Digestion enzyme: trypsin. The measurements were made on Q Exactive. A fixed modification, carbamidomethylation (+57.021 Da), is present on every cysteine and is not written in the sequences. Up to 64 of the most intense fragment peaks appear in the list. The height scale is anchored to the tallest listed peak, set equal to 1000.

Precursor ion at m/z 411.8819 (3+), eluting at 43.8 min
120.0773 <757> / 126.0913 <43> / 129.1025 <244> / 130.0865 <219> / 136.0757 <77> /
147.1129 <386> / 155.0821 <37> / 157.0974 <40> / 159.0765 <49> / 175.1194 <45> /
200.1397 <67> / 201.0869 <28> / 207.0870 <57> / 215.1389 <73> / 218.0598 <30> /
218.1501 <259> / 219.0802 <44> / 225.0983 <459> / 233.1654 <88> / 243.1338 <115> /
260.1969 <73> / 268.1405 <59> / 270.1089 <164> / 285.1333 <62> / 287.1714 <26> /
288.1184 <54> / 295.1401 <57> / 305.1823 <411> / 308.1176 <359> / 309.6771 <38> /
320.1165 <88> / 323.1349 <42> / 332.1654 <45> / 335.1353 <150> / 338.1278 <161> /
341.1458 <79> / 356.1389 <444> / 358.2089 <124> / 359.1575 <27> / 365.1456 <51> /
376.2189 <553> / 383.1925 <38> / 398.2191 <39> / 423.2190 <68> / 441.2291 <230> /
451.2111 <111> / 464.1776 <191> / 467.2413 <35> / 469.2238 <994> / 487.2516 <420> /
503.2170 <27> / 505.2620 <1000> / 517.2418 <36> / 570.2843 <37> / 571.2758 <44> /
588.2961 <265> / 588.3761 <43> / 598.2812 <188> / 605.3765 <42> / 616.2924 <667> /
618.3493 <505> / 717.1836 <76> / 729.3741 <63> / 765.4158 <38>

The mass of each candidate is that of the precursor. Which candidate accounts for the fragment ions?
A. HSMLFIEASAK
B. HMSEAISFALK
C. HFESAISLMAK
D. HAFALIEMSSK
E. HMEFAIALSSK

A, that is, HSMLFIEASAK.

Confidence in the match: very high, 99%
Peaks accounted for: 129.1025 -> y1-H2O, 130.0865 -> y1-NH3, 147.1129 -> y1, 159.0765 -> internal AS, 200.1397 -> y2-H2O, 201.0869 -> internal EA, 207.0870 -> b2-H2O, 215.1389 -> internal IE-CO, 218.1501 -> y2, 219.0802 -> internal SM, 225.0983 -> b2, 243.1338 -> internal IE, 270.1089 -> internal EAS-H2O, 287.1714 -> y3-H2O, 288.1184 -> internal EAS, 305.1823 -> y3, 309.6771 -> y6++, 332.1654 -> internal SML, 338.1278 -> b3-H2O, 356.1389 -> b3, 358.2089 -> y4-H2O, 359.1575 -> internal EASA, 376.2189 -> y4, 441.2291 -> a4, 451.2111 -> b4-H2O, 469.2238 -> b4, 487.2516 -> y5-H2O, 505.2620 -> y5, 588.2961 -> a5, 598.2812 -> b5-H2O, 616.2924 -> b5, 618.3493 -> y6, 729.3741 -> b6, 765.4158 -> y7